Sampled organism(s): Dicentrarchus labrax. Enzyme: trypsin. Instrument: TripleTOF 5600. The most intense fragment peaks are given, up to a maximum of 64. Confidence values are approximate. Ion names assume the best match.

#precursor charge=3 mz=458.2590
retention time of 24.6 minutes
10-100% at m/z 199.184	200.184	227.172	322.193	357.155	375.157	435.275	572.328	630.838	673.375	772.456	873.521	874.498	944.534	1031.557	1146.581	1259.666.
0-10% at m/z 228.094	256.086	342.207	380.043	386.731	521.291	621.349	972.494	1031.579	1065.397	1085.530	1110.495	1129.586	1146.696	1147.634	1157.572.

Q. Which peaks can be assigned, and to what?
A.
| m/z | ion |
|---|---|
| 1146.581 | y10 |
| 673.375 | y5 |
| 199.184 | a2 |
| 772.456 | y6 |
| 572.328 | y4 |
| 227.172 | b2 |
| 1031.557 | y9 |
| 322.193 | y2 |
| 435.275 | y3 |
| 1259.666 | y11 |
| 944.534 | y8 |
| 342.207 | b3 |
| 386.731 | y6++ |
| 1129.586 | y10-NH3 |

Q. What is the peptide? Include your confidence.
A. LLDSATVTHLFR
Confidence: 99%